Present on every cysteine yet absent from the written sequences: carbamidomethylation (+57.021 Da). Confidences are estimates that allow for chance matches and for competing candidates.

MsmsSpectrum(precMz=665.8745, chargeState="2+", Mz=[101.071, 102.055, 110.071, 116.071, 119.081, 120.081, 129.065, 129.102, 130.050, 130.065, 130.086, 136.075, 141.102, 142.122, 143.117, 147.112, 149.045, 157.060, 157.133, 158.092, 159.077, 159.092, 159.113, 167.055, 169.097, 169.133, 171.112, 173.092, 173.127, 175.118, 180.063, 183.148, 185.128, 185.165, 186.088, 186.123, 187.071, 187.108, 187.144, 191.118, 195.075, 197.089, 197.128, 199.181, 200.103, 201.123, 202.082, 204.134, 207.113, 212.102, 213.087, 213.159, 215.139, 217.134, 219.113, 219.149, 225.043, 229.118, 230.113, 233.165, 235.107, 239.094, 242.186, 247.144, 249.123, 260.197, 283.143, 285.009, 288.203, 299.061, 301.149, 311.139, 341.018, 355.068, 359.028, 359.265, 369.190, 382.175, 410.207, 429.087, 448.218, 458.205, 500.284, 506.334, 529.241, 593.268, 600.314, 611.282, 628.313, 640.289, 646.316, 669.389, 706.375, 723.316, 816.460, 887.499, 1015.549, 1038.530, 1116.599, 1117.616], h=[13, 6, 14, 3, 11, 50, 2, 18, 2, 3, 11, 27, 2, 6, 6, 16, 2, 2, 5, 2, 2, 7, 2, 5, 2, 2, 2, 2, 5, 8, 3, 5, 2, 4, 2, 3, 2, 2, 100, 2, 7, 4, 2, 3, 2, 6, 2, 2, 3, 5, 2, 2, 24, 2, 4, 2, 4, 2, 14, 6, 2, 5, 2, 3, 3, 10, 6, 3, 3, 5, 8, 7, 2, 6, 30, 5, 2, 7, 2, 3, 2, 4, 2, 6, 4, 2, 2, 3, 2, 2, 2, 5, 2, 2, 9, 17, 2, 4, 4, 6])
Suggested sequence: TITQAFYFVLK 99%
Modified residues: none
Formula: C66H99N13O16
Theoretical neutral mass: 1329.7333 Da
Precursor mass error: +0.9 ppm
Share of listed intensity explained: 61%
Neutral mass: 1329.734 Da
Stretches of unproven order: T1-I2
Fragment matches: 101.071 immonium Q, 120.081 immonium F, 129.102 y1-H2O, 130.086 y1-NH3, 136.075 immonium Y, 147.112 y1, 185.165 VL-CO internal, 187.144 a2, 191.118 AF-CO internal, 197.128 b2-H2O, 200.103 QA internal, 212.102 TQ-H2O internal, 213.159 VL internal, 215.139 b2, 219.113 AF internal, 219.149 FV-CO internal, 230.113 TQ internal, 242.186 y2-H2O, 247.144 FV internal, 260.197 y2, 283.143 FY-CO internal, 301.149 TQA internal, 311.139 FY internal, 359.265 y3, 382.175 AFY internal, 410.207 YFV internal, 448.218 TQAF internal, 458.205 FYF internal, 506.334 y4, 529.241 AFYF internal, 669.389 y5, 816.460 y6, 887.499 y7, 1015.549 y8, 1116.599 y9

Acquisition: Protein cleavage by trypsin. Measurements were performed with Q Exactive as the instrument. Charge deconvolution was applied to those fragments whose charge was readable.